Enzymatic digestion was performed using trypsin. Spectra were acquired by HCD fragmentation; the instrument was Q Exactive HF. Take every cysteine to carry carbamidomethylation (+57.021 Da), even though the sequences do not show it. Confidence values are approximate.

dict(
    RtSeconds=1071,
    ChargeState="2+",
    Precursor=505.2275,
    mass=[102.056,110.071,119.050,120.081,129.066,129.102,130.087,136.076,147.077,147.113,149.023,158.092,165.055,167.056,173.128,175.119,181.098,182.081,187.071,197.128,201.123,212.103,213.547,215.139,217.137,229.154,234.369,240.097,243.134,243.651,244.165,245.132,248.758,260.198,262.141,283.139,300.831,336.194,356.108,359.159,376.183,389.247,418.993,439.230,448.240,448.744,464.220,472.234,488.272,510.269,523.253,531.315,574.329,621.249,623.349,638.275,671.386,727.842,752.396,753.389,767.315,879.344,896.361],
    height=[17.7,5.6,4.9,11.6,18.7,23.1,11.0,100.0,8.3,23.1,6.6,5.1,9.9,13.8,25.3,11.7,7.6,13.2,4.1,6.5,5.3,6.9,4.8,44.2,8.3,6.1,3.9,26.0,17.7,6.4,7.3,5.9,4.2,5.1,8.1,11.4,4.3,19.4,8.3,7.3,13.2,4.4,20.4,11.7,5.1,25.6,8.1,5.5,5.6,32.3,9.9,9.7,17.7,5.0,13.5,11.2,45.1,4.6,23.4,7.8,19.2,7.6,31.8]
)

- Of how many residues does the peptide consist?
  The peptide is 8 residues long.

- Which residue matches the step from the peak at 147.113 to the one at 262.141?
  They sit 115.028 apart, and that matches aspartate (D) (residue mass 115.027).

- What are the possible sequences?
  IEEDFNDK
Est. probability: 99%
Not ruled out: -

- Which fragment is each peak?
  m/z 102.056: imm. E
m/z 120.081: imm. F
m/z 129.102: y1-H2O+
m/z 130.087: y1-NH3+
m/z 147.113: y1+
m/z 215.139: a2+
m/z 243.134: b2+
m/z 262.141: y2+
m/z 359.159: y3-NH3+
m/z 376.183: y3+
m/z 523.253: y4+
m/z 621.249: y5-NH3+
m/z 638.275: y5+
m/z 767.315: y6+
m/z 879.344: y7-NH3+
m/z 896.361: y7+

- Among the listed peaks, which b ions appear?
  b2.